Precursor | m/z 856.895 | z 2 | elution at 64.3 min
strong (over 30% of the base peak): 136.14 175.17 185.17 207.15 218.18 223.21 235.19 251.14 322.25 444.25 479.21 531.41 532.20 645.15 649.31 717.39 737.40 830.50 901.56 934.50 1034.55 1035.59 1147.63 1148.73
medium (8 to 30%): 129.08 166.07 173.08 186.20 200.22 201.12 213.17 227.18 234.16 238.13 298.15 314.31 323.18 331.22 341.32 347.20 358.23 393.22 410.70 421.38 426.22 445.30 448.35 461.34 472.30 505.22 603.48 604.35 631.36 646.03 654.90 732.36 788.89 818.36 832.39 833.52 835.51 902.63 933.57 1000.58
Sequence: YASDEM[Oxidation]VAIWSPEAK
Certainty: 0.99
PTMs: oxidation on M6
Elemental formula: C76H113N17O26S
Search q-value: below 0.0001
Species: Mycolicibacterium smegmatis
Observed mass: 1711.775 Da
Order taken from the database: Y1-A2, D4-E5, A14-K15
Fragment matches: 444.25 is y4 | 531.41 is y5 | 901.56 is y8 | 322.25 is b3 | 717.39 is y6 | 235.19 is b2 | 1147.63 is y10 | 207.15 is a2 | 830.50 is y7 | 218.18 is y2 | 129.08 is y1-H2O | 1000.58 is y9 | 445.30 is y4 13C | 201.12 is y2-NH3 | 902.63 is y8 13C | 200.22 is y2-H2O | 347.20 is y3 | 426.22 is y4-H2O

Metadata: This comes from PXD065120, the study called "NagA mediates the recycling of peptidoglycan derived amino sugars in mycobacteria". Material from Mycolicibacterium smegmatis was analysed. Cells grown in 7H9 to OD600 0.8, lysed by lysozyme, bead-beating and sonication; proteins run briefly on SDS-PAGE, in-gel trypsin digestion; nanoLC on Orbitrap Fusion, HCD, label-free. Recorded for this sample: material: whole cells; medium: Middlebrook 7H9; time: mid-exponential phase (OD600 0.8); genotype: wild type. Proteins were subjected to digestion with trypsin. Which instrument? Orbitrap Fusion. Expect fragment mass errors of up to 0.5 m/z.